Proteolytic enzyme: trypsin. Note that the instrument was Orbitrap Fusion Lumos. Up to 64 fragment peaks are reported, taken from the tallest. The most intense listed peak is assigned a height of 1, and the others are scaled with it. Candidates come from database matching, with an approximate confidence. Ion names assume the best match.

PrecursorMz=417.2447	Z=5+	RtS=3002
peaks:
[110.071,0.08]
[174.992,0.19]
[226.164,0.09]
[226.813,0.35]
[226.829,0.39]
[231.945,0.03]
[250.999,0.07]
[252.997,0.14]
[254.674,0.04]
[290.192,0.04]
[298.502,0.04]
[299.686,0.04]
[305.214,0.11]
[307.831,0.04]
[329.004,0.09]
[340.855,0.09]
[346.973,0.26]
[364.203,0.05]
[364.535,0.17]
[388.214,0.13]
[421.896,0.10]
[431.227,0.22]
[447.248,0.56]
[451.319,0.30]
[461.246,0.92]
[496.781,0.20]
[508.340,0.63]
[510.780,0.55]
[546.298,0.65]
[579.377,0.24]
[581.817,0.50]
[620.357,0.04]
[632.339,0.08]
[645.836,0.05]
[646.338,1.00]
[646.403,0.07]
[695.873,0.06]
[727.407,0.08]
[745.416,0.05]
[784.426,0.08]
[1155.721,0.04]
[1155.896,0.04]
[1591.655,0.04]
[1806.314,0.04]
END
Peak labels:
  110.07 imm(H)
  226.16 y1²⁺
  254.67 y2²⁺
  290.19 y3²⁺
  299.69 b3²⁺
  305.21 whole tag
  307.83 b6³⁺
  340.86 b7³⁺
  364.20 b4²⁺
  364.54 b8³⁺
  388.21 b9³⁺
  431.23 b10³⁺
  451.32 y1
  461.25 b6²⁺
  508.34 y2
  510.78 b7²⁺
  546.30 b8²⁺
  579.38 y3
  581.82 b9²⁺
  646.34 b10²⁺
  695.87 b11²⁺
  727.41 b4
  784.43 b5
Candidate: [+304.2071]-GVHEGHVAAEVIAGK[+304.2071] [confident]
Molecular formula: C80[13C]14H154N22[15N]4O26
Precursor error: -0.4 ppm
Intensity explained: 68%
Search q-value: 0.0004
Precursor neutral mass: 2081.187 Da